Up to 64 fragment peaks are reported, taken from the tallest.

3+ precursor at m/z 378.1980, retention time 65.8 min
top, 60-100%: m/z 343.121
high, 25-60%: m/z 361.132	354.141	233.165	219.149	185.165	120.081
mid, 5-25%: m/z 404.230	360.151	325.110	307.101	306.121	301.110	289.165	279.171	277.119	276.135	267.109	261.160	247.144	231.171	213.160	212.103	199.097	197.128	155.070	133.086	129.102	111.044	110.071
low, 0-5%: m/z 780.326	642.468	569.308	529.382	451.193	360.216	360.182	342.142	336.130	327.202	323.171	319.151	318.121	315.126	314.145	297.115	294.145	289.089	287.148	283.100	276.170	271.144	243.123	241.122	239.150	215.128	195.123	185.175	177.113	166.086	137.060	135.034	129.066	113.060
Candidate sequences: {"HESPIFKQF": 0.99}
Modifications: none | Formula: C54H77N13O14 | Share of listed intensity explained: 20% | Cleavages seen: 6 of 8 | Protein: Macrophage-capping protein (CAPG, P40121) | Position in protein: 335-343 | Measured neutral mass: 1131.572 Da
Ions assigned: 120.08 (immonium F), 354.14 (b3), 110.07 (immonium H), 277.12 (y2-NH3), 267.11 (b2), 276.14 (y2-H2O), 404.23 (y3-H2O), 451.19 (b4), 336.13 (b3-H2O), 166.09 (y1), 294.15 (y2), 569.31 (y4)

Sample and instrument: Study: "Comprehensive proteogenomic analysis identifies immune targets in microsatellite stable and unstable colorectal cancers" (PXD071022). The analysed material came from Homo sapiens. Conditions of this sample: material: primary tumor tissue (large intestine); clinical group: colorectal adenocarcinoma; extract: HLA class I peptides (W6/32 immunoprecipitation). Enzyme field: none; sample not digested. The instrument used was Orbitrap Ascend.